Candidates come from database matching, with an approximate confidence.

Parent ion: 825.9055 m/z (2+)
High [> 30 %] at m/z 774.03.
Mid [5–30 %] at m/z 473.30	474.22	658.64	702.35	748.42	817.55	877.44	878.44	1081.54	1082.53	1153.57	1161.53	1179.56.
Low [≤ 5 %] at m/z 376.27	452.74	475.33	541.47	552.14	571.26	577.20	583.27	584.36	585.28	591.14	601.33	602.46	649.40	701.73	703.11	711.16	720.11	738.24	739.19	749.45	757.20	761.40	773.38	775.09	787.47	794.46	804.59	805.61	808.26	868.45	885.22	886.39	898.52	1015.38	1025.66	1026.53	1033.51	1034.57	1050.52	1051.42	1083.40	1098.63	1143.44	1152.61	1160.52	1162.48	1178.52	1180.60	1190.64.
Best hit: TFSYAGFEM(+15.99)QPK(+229.16), firm, 99%
Calculated monoisotopic mass: 1649.7962 Da
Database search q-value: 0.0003
Assigned peaks:
y2: 473.30
y10++: 702.35
y7: 1081.54
y5: 877.44
y4: 748.42
b10-NH3: 1161.53
b10: 1178.52
y3: 601.33
y1: 376.27
y3-NH3: 584.36
y8: 1152.61
y3-H2O: 583.27
b10-NH3 isotope: 1162.48

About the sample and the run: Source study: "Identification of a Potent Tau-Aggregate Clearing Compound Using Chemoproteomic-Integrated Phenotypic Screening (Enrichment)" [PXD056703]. The sample was prepared from Homo sapiens. Sample conditions: strain: SH-SY5Y; material: cell lysate; extract: streptavidin enrichment of probe-labelled proteins. Digestion of the proteins employed trypsin. Which instrument and fragmentation? Orbitrap Fusion Lumos and CID. Fragment m/z values are accurate only to about 0.5.